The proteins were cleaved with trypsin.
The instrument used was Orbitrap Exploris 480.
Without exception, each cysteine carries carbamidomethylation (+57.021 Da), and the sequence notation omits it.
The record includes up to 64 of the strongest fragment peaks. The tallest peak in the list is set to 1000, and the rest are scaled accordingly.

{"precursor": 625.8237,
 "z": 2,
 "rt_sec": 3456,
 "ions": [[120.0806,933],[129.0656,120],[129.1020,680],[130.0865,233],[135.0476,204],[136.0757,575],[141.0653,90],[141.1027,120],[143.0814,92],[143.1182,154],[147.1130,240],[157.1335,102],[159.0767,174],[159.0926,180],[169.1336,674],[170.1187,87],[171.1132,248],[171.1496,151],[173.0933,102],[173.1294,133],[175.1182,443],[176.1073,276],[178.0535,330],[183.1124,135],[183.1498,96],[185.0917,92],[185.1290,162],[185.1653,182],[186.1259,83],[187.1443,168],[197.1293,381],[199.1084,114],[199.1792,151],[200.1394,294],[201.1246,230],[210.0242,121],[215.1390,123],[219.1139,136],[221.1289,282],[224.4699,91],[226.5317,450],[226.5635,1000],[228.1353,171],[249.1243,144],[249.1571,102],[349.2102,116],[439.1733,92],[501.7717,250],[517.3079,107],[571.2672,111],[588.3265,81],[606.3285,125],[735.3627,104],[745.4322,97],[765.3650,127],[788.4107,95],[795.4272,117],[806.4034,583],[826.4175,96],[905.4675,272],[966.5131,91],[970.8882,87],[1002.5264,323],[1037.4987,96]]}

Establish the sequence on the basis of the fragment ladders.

Precursor at m/z 625.8237 and 2+, hence neutral mass 1249.633 Da.

Starting from water plus a proton (19.018), the y series reads from the C-terminus:
y1 147.1130: +128.0952 = K
y3 349.2102: +202.0972 = possibly A + M, or T + T (order not shown)
y5 606.3285: +257.1183 = possibly A + W, or E + K, or E + Q (order not shown)
y6 735.3627: +129.0342 = E
y7 806.4034: +71.0407 = A
y8 905.4675: +99.0641 = V
y9 1002.5264: +97.0589 = P
Step from the last y ion to MH+: 248.11 = possibly F + T (order not shown)

These steps get as far as <248.11>PVAE<257.1183><202.0972>K, leaving the gaps open.

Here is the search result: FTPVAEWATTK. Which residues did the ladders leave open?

248.11 Da is FT, whose residues add up to 248.116.
257.1183 Da is WA, whose residues add up to 257.116.
202.0972 Da is TT, whose residues add up to 202.095.
Whole peptide: calculated 1249.634 Da, measured 1249.633.

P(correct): 0.99
Labelled peaks: immonium F at 120.0806, y1-H2O at 129.1020, y1-NH3 at 130.0865, y1 at 147.1130, immonium W at 159.0926, a2 at 221.1289, b2 at 249.1243, y3 at 349.2102, y9++ at 501.7717, y5 at 606.3285, y6 at 735.3627, y7 at 806.4034, y8 at 905.4675, y9 at 1002.5264